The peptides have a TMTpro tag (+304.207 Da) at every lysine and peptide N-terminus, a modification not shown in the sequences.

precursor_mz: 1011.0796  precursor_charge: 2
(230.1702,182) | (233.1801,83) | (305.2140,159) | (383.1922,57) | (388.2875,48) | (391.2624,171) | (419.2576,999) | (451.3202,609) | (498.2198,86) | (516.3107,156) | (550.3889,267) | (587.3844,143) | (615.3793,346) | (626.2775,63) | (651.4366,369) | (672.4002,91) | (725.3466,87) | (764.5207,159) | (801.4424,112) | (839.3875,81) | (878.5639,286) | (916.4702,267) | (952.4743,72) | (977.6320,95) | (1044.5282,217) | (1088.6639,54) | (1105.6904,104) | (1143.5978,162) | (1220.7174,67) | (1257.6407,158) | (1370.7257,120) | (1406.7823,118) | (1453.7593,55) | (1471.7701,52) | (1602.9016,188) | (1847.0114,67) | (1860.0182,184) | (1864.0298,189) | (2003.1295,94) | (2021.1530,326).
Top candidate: NPVGEDQVNLTVK
ID confidence: 99%
Chemical formula: C76[13C]14H151N19[15N]4O28
Calculated monoisotopic mass: 2020.1450 Da
Bond coverage: 12 of 12
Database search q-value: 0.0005
Protein: Myosin-binding protein C, cardiac-type (MYBPC3, Q14896)
Identified fragments:
(230.1702,182) <?> | (233.1801,83) <?> | (305.2140,159) <tag ion> | (383.1922,57) <internal PVGE> | (388.2875,48) <?> | (391.2624,171) <a(1)> | (419.2576,999) <b(1)> | (451.3202,609) <y(1)> | (498.2198,86) <internal PVGED> | (516.3107,156) <b(2)> | (550.3889,267) <y(2)> | (587.3844,143) <a(3)> | (615.3793,346) <b(3)> | (626.2775,63) <internal PVGEDQ> | (651.4366,369) <y(3)> | (672.4002,91) <b(4)> | (725.3466,87) <?> | (764.5207,159) <y(4)> | (801.4424,112) <b(5)> | (839.3875,81) <?> | (878.5639,286) <y(5)> | (916.4702,267) <b(6)> | (952.4743,72) <?> | (977.6320,95) <y(6)> | (1044.5282,217) <b(7)> | (1088.6639,54) <y(7)-NH3> | (1105.6904,104) <y(7)> | (1143.5978,162) <b(8)> | (1220.7174,67) <y(8)> | (1257.6407,158) <b(9)> | (1370.7257,120) <b(10)> | (1406.7823,118) <y(10)> | (1453.7593,55) <b(11)-H2O> | (1471.7701,52) <b(11)> | (1602.9016,188) <y(12)> | (1847.0114,67) <?> | (1860.0182,184) <?> | (1864.0298,189) <?> | (2003.1295,94) <?> | (2021.1530,326) <precursor>.

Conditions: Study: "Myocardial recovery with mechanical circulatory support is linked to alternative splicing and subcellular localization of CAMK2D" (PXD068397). The sample under study is from Homo sapiens. Cleaved with trypsin. Instrument: Q Exactive HF-X. Note that fragments of known charge are reported as if singly charged.